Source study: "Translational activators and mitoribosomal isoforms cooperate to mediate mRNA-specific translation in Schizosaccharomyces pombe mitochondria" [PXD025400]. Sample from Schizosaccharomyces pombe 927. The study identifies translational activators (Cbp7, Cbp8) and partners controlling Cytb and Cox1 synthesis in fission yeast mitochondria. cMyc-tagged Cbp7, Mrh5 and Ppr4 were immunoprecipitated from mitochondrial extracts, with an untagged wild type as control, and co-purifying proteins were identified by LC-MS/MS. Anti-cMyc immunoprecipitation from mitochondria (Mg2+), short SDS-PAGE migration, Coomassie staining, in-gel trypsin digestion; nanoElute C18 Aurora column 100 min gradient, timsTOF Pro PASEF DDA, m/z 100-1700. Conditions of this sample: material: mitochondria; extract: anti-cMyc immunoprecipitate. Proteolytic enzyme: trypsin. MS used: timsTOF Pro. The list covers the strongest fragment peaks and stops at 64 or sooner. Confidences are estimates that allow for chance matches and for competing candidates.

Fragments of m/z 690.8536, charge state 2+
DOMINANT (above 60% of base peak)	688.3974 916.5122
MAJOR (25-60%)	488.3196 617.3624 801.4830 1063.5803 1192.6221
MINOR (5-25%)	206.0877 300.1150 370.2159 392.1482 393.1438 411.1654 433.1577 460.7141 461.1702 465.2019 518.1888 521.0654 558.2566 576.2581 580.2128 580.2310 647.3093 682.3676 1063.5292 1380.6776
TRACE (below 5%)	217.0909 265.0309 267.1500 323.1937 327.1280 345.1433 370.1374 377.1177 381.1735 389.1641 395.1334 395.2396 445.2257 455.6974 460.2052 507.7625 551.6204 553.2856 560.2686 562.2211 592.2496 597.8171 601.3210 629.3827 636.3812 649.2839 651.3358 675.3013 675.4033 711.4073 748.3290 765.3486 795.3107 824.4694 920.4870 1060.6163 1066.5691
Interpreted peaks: 488.3196: y4 | 617.3624: y5 | 688.3974: y6 | 801.4830: y7 | 916.5122: y8 | 1063.5803: y9 | 1192.6221: y10 | 465.2019: b4 | 580.2310: b5 | 675.3013: b6-18 | 392.1482: EFD internal
Hits:
- TSEFDLAESLLR: firm, 99%
Mass error: -0.4 ppm | Backbone bonds with an ion: 7 of 11 | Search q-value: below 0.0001 | Measured neutral mass: 1379.693 Da | Order not shown by the fragments: T1-S2, S9-R12